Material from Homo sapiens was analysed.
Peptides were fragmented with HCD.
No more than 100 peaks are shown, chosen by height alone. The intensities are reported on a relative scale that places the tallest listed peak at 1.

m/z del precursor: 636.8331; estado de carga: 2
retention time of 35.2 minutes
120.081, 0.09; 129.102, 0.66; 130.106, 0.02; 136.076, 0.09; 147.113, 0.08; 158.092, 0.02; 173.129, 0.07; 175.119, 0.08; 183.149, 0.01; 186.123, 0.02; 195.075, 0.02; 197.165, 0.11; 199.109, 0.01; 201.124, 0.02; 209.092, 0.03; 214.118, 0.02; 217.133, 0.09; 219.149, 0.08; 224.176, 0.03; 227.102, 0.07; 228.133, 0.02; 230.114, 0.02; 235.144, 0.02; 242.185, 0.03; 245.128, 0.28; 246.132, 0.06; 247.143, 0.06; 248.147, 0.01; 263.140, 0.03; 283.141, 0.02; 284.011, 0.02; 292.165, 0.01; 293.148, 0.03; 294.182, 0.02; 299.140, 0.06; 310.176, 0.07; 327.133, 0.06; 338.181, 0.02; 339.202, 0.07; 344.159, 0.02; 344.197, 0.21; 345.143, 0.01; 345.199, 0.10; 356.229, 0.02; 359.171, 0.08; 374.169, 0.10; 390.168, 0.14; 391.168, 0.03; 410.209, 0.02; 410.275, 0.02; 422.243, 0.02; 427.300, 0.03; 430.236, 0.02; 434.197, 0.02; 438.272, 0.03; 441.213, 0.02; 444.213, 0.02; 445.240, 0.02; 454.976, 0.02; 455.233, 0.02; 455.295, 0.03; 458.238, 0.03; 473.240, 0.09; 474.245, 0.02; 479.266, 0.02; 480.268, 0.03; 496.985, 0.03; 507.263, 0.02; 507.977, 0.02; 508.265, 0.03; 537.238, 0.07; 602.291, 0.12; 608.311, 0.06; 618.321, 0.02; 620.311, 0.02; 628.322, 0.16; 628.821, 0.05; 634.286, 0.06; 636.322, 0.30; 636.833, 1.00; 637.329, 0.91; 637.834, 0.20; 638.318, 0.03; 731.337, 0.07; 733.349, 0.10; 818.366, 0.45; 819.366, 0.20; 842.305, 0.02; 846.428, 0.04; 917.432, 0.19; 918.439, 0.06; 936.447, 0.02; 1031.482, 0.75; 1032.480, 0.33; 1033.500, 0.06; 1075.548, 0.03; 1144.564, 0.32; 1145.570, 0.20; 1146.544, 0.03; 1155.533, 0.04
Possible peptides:
  KINVSEYTYR - 0.99
PTMs: none | Formula: C57H89N15O18 | Calculated monoisotopic mass: 1271.6510 Da | Precursor mass error: +0.5 ppm | Bond coverage: 8 of 9 | From protein: Guanylate cyclase soluble subunit beta-1 (GUCY1B1, Q02153) | Residues: 561-570 | Precursor neutral mass: 1271.652 Da | Residues whose order the peaks leave open: Y7-T8
Peak annotations:
mz,ion
136.08,Imm-Y
158.09,y1-NH3
175.12,y1
224.18,b2-H2O
242.19,b2
338.18,y2
339.20,b3-NH3
356.23,b3
427.30,a4
438.27,b4-NH3
455.30,b4
602.29,y4
628.32,precursor-NH3++
628.82,precursor-NH3++ isotope
636.83,precursor++
637.33,precursor++ isotope
637.83,precursor++ 2nd isotope
731.34,y5
818.37,y6
819.37,y6 isotope
917.43,y7
918.44,y7 isotope
1031.48,y8
1032.48,y8 isotope
1144.56,y9
1145.57,y9 isotope